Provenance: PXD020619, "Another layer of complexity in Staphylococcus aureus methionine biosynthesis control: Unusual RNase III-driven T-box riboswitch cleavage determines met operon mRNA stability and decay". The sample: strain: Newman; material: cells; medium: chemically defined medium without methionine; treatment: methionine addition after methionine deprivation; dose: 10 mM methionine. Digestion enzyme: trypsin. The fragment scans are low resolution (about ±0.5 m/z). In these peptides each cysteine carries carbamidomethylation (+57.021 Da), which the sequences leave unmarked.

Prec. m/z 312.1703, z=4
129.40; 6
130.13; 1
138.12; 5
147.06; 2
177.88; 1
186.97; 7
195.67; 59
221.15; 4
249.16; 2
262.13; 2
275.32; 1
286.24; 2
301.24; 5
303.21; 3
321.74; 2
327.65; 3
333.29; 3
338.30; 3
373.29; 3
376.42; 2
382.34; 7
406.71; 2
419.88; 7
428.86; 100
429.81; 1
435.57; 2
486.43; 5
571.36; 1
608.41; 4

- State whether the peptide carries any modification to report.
  No, none.

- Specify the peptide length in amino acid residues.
  11 residues long.

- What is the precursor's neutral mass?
  First m/z − 1.00728, then × 4: 1244.652 Da.

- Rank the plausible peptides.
  1. TFKGHVADDKK, probability 99%

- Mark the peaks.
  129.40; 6 ?
130.13; 1 ?
138.12; 5 y2++
147.06; 2 y1
177.88; 1 ?
186.97; 7 ?
195.67; 59 y3++
221.15; 4 a2
249.16; 2 b2
262.13; 2 ?
275.32; 1 ?
286.24; 2 ?
301.24; 5 ?
303.21; 3 ?
321.74; 2 ?
327.65; 3 ?
333.29; 3 ?
338.30; 3 y6++
373.29; 3 y3-NH3
376.42; 2 ?
382.34; 7 ?
406.71; 2 ?
419.88; 7 ?
428.86; 100 b8++
429.81; 1 ?
435.57; 2 ?
486.43; 5 b9++
571.36; 1 b5
608.41; 4 ?

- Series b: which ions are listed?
  b2, b5, b8 and b9.

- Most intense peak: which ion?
  m/z 428.86 is assigned as b8++, that is, the first 8 residues (TFKGHVAD), charge 2+.

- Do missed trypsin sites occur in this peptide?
  Total missed: 2 (after K3 and K10).